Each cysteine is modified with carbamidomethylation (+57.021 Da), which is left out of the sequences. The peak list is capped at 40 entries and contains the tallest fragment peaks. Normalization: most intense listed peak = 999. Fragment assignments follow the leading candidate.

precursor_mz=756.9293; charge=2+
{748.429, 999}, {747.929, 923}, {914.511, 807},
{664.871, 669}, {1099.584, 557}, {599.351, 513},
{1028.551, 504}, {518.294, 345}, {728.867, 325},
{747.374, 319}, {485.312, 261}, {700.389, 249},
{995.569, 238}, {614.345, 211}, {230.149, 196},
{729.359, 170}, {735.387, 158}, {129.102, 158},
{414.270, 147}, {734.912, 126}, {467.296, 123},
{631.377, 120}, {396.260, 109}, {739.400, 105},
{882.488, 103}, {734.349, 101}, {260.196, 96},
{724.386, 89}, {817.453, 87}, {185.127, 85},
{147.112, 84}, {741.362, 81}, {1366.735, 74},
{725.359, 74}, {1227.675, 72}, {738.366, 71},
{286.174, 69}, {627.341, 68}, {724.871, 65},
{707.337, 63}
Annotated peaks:
147.112,y1
260.196,y2
518.294,y5
631.377,y6
817.453,y7
914.511,y8
1028.551,y9
1099.584,y10
1227.675,y11
614.345,y11++
664.871,y12++
700.389,y13++
185.127,b2
286.174,b3
414.270,b4
485.312,b5
599.351,b6
882.488,b8
995.569,b9
627.341,b12++
1366.735,b13
129.102,y1-H2O
396.260,b4-H2O
467.296,b5-H2O
747.929,p-H2O++
748.429,p-NH3++
230.149,int. TK
Likeliest peptide: IATKANPWIGNSLK (99%)
Modifications: none | Calculated mass: 1511.8460 Da | Error: -1.3 ppm | Matched intensity: 82% | Bond coverage: 11 of 13 | Observed mass: 1511.844 Da

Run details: Experimental condition: run type: standard. Dissociation method: HCD. Material: synthetic peptides.